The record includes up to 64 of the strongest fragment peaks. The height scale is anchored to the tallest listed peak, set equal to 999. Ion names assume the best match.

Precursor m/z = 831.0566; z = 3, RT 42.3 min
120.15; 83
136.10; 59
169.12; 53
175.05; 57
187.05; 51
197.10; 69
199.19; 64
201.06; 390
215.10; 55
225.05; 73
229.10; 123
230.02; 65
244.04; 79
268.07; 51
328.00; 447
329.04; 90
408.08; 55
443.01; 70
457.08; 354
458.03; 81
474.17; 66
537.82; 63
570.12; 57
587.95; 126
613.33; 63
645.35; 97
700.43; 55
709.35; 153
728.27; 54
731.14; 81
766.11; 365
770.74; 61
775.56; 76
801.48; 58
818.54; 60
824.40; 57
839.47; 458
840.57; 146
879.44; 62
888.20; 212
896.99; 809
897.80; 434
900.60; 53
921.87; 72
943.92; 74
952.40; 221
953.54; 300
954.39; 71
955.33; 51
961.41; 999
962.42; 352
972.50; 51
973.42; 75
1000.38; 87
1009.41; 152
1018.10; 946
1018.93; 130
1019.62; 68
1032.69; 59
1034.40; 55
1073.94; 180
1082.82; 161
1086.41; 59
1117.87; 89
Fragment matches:
645.35  y5
587.95  y9++
766.11  y12++
839.47  y13++
896.99  y14++
1018.10  y16++
1082.82  y17++
1117.87  y18++
328.00  b3
457.08  b4
570.12  b5
952.40  y15-H2O++
229.10  a2
888.20  y14-H2O++ or y14-NH3++
961.41  b8 or y15++
1009.41  y16-NH3++ or y16-H2O++
1073.94  y17-NH3++ or y17-H2O++
120.15  immonium F
458.03  b4 isotope
Top hit: C[+39.9949]LAELEDFINEVWEDREGRK [70%]

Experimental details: The study covers Drosophila melanogaster and Homo sapiens. Conditions of this sample: strain: S2. The peptides come from proteins digested with trypsin. The instrument in this experiment was Orbitrap Fusion. Expect fragment mass errors of up to 0.5 m/z.